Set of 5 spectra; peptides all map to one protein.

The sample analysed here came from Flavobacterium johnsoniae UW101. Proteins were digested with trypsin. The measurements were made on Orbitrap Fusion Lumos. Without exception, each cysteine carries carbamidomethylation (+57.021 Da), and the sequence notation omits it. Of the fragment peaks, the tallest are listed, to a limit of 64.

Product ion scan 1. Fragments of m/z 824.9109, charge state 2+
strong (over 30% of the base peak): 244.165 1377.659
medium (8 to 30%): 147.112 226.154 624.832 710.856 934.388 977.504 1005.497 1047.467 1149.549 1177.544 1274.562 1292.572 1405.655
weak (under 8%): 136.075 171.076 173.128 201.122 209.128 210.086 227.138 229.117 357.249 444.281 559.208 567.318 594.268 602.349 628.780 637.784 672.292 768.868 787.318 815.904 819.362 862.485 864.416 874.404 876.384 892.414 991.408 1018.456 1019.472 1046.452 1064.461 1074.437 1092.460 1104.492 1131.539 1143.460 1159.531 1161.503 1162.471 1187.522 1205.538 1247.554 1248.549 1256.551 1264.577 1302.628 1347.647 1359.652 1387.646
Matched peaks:
* 147.112 = y1
* 244.165 = y2
* 357.249 = y3
* 444.281 = y4
* 602.349 = y6
* 567.318 = y10(2+)
* 624.832 = y11(2+)
* 710.856 = y13(2+)
* 229.117 = b2
* 672.292 = b6
* 787.318 = b7
* 934.388 = b8
* 1047.467 = b9
* 1104.492 = b10
* 1205.538 = b11
* 1292.572 = b12
* 1405.655 = b13
* 226.154 = y2-H2O
* 227.138 = y2-NH3
* 1187.522 = b11-H2O
* 594.268 = b11-H2O(2+)
* 1274.562 = b12-H2O
* 637.784 = b12-H2O(2+)
* 1387.646 = b13-H2O
* 201.122 = a2
* 1019.472 = a9
* 1177.544 = a11
* 1264.577 = a12
* 1377.659 = a13
* 815.904 = prec-H2O(2+)
Top candidate: IDGN(+0.98)DRDFLGTSLPK (firm, 98%)

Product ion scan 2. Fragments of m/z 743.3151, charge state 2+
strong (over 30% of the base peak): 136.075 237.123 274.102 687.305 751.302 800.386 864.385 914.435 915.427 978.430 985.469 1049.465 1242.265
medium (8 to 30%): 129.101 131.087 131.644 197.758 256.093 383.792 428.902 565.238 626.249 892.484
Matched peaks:
* 565.238 = y4
* 751.302 = y6
* 864.385 = y7
* 978.430 = y8
* 1049.465 = y9
* 274.102 = b3
* 687.305 = y6-CH4SO
* 800.386 = y7-CH4SO
* 914.435 = y8-CH4SO
* 985.469 = y9-CH4SO
* 256.093 = b3-H2O
* 136.075 = imm. Y
Top candidate: GDTYANLADM(+15.99)ENR (firm, 99%)

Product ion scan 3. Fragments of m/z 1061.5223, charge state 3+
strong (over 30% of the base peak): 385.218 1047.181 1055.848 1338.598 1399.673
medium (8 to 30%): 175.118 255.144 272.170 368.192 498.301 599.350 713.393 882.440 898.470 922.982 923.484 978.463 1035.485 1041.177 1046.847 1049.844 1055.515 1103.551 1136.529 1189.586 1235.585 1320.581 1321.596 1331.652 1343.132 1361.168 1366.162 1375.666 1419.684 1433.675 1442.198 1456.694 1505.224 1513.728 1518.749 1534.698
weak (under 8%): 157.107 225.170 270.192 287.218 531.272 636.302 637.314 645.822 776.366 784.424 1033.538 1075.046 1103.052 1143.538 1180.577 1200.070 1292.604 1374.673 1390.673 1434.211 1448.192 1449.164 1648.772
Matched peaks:
* 175.118 = y1
* 272.170 = y2
* 636.302 = y5
* 978.463 = y9
* 1035.485 = y10
* 1136.529 = y11
* 1338.598 = y12
* 776.366 = y14(2+)
* 882.440 = y16(2+)
* 1200.070 = y21(2+)
* 1235.585 = y22(2+)
* 1292.604 = y23(2+)
* 1343.132 = y24(2+)
* 1399.673 = y25(2+)
* 1513.728 = y27(2+)
* 270.192 = b2
* 385.218 = b3
* 498.301 = b4
* 599.350 = b5
* 713.393 = b6
* 784.424 = b7
* 898.470 = b8
* 531.272 = b9(2+)
* 1189.586 = b10
* 645.822 = b11(2+)
* 1419.684 = b12
* 1518.749 = b13
* 922.982 = b16(2+)
* 1103.052 = b19(2+)
* 1374.673 = b25(2+)
* 157.107 = y1-H2O
* 255.144 = y2-NH3
* 1320.581 = y12-H2O
* 1534.698 = y14-NH3
* 1390.673 = y25-H2O(2+)
* 1448.192 = y26-H2O(2+)
* 1505.224 = y27-NH3(2+)
* 368.192 = b3-NH3
* 637.314 = b11-NH3(2+)
* 1366.162 = b25-NH3(2+)
* 1055.515 = prec-H2O(3+)
* 1055.848 = prec-NH3(3+)
* 923.484 = b16(2+) isotope
* 1103.551 = b19(2+) isotope
Top candidate: RLDITNANYQTEVLGRW(+15.99)TGPGSTNSYPR (good, 90%)

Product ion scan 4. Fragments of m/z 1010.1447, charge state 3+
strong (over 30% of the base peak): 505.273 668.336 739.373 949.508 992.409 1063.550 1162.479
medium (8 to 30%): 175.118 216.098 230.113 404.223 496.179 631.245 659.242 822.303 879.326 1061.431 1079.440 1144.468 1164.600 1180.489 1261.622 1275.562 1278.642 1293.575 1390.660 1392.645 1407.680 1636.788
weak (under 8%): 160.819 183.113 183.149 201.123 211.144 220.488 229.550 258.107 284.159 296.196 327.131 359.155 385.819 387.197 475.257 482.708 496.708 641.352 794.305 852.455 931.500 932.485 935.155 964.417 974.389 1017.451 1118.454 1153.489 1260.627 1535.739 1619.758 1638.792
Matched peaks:
* 175.118 = y1
* 404.223 = y3
* 505.273 = y4
* 668.336 = y5
* 739.373 = y6
* 852.455 = y7
* 949.508 = y8
* 475.257 = y8(2+)
* 1063.550 = y9
* 1164.600 = y10
* 1278.642 = y11
* 1407.680 = y12
* 1535.739 = y13
* 1636.788 = y14
* 496.179 = b5
* 659.242 = b6
* 822.303 = b7
* 879.326 = b8
* 992.409 = b9
* 496.708 = b9(2+)
* 1079.440 = b10
* 1180.489 = b11
* 1293.575 = b12
* 1392.645 = b13
* 387.197 = y3-NH3
* 931.500 = y8-H2O
* 932.485 = y8-NH3
* 1260.627 = y11-H2O
* 1261.622 = y11-NH3
* 1390.660 = y12-NH3
* 1619.758 = y14-NH3
* 1061.431 = b10-H2O
* 1162.479 = b11-H2O
* 1275.562 = b12-H2O
* 631.245 = a6
* 794.305 = a7
* 964.417 = a9
* 183.113 = int(IS-H2O)
* 183.149 = int(PL-CO)
* 201.123 = int(IS)
* 211.144 = int(PL)
* 216.098 = int(NT)
* 230.113 = int(TQ)
* 258.107 = int(QE)
* 327.131 = int(YY)
* 359.155 = int(TQE)
Top candidate: DAN(+0.98)GHYYGISTIVTQENTNPLAYTQTR (good, 90%)

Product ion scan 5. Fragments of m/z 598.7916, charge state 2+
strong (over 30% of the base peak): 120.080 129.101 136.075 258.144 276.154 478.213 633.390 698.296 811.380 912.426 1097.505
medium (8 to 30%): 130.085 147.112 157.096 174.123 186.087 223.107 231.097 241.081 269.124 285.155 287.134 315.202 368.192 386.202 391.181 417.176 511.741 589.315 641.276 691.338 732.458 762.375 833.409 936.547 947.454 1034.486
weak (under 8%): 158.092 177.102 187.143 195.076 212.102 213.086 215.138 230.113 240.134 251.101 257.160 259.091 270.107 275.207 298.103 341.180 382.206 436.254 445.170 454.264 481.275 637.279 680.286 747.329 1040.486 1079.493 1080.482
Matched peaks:
* 147.112 = y1
* 276.154 = y2
* 391.181 = y3
* 478.213 = y4
* 641.276 = y5
* 698.296 = y6
* 811.380 = y7
* 912.426 = y8
* 1040.486 = y9
* 1097.505 = y10
* 157.096 = b2
* 285.155 = b3
* 386.202 = b4
* 130.085 = y1-NH3
* 258.144 = y2-H2O
* 680.286 = y6-H2O
* 511.741 = y9-H2O(2+)
* 1079.493 = y10-H2O
* 1080.482 = y10-NH3
* 368.192 = b4-H2O
* 481.275 = b5-H2O
* 129.101 = a2
* 257.160 = a3
* 158.092 = int(GQ-CO)
* 186.087 = int(GQ)
* 187.143 = int(TL-CO)
* 212.102 = int(QT-H2O)
* 215.138 = int(TL)
* 223.107 = int(YS-CO)
* 230.113 = int(QT)
* 251.101 = int(YS)
* 269.124 = int(GQT-H2O)
* 287.134 = int(GQT)
* 136.075 = imm. Y
Top candidate: VGQTLGYSN(+0.98)EK (firm, 99%)

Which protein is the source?
SusC-like TonB-dependent receptor (Fjoh_1560, A5FJN2).

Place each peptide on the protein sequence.
VGQTLGYSNEK (361-371), DANGHYYGISTIVTQENTNPLAYTQTR (420-446), GDTYANLADMENR (748-760), IDGNDRDFLGTSLPK (871-885), RLDITNANYQTEVLGRWTGPGSTNSYPR (919-946).

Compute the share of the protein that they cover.
The covered part amounts to 94 of 1049 residues (9%).